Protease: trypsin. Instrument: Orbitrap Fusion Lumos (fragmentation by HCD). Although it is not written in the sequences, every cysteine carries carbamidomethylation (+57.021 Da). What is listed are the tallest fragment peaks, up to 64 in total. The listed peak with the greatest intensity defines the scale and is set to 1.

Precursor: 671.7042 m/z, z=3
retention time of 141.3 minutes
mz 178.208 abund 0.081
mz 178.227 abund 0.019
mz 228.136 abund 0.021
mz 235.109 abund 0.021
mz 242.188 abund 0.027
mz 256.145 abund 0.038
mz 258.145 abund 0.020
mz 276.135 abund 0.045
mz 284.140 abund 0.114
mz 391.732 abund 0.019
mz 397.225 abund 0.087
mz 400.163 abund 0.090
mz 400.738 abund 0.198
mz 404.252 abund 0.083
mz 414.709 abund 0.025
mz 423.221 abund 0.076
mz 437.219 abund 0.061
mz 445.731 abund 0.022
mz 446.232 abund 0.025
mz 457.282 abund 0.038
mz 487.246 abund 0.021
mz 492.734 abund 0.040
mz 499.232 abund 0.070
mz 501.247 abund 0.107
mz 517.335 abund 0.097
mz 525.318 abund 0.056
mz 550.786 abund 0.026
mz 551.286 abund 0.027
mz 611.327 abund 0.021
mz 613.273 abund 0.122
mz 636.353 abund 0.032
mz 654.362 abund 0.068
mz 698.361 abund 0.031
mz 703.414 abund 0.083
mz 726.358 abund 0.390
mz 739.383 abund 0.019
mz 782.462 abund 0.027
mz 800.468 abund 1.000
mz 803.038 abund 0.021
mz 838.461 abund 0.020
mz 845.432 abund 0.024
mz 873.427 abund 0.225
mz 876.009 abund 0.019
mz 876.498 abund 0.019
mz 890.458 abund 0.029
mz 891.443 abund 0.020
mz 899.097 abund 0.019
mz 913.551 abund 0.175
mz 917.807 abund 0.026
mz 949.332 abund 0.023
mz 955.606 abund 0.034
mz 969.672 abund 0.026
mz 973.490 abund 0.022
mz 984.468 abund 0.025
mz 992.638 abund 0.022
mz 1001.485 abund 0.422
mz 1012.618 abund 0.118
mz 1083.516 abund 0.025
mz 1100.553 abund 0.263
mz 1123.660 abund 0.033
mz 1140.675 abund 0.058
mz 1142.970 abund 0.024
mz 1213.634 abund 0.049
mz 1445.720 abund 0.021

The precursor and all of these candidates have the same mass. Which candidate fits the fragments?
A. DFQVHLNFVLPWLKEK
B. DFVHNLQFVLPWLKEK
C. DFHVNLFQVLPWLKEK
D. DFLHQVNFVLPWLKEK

The answer is C. Series b and y, matched ions: 14 for A, 17 for B, 21 for C and 14 for D.

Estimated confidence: near certain, 99%
Peak identities: 228.136 -> NL internal; 235.109 -> a2; 242.188 -> LK internal; 256.145 -> PW-CO internal; 258.145 -> y2-H2O; 276.135 -> FQ internal; 284.140 -> PW internal; 391.732 -> y6-H2O++; 397.225 -> LPW internal; 400.163 -> b3; 400.738 -> y6++; 404.252 -> y3; 437.219 -> b7++; 457.282 -> y7++; 492.734 -> b8-NH3++; 499.232 -> b4; 501.247 -> b8++; 517.335 -> y4; 525.318 -> PWLK internal; 550.786 -> b9++; 551.286 -> b9++ isotope; 613.273 -> b5; 654.362 -> PWLKE internal; 698.361 -> a6; 703.414 -> y5; 726.358 -> b6; 782.462 -> y6-H2O; 800.468 -> y6; 845.432 -> a7; 873.427 -> b7; 876.009 -> y14++; 913.551 -> y7; 973.490 -> a8; 984.468 -> b8-NH3; 1001.485 -> b8; 1012.618 -> y8; 1083.516 -> b9-NH3; 1100.553 -> b9; 1123.660 -> y9-NH3; 1140.675 -> y9; 1213.634 -> b10